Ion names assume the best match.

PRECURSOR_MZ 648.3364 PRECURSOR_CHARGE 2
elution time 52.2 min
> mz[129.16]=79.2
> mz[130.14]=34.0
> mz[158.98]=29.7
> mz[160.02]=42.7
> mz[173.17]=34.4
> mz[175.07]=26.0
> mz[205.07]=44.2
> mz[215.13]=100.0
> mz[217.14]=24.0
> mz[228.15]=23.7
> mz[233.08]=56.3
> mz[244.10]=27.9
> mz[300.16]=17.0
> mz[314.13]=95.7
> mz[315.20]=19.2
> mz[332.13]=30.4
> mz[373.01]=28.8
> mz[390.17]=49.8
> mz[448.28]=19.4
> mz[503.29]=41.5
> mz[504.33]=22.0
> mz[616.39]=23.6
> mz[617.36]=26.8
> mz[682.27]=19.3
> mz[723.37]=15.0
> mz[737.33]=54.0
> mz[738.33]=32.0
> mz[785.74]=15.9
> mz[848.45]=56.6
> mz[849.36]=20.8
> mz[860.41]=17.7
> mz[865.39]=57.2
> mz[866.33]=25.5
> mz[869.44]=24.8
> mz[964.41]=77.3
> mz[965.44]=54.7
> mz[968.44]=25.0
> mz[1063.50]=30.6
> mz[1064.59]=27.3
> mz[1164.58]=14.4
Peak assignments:
  390.17 y3+ +NEK
  503.29 y4+ +I
  737.33 y6+ +SF
  865.39 y7+ +Q
  964.41 y8+ +V
  1063.50 y9+ +V
  1164.58 y10+ +T
  233.08 b2+ +MT
  332.13 b3+ +V
  129.16 y1-H2O+
  215.13 b2-H2O+
  314.13 b3-H2O+
  205.07 a2+
  738.33 y6+ isotope
  866.33 y7+ isotope
  965.44 y8+ isotope
Sequence: MTVVQSFINEK
Confidence: 70%
Other candidates: MTVVQSFLNEK (25%)
The I/L forms fit the peaks equally well.
Neutral mass: 1294.658 Da

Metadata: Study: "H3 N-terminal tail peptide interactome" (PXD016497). Sample from Xenopus laevis. The sample: material: egg extract; extract: biotinylated H3.3 N-terminal tail peptide pull-down, streptavidin beads. Cleavage enzyme: trypsin. Instrument used: Orbitrap Fusion. Fragmentation used: HCD. Low-resolution MS/MS; allow 0.5 m/z on fragment masses.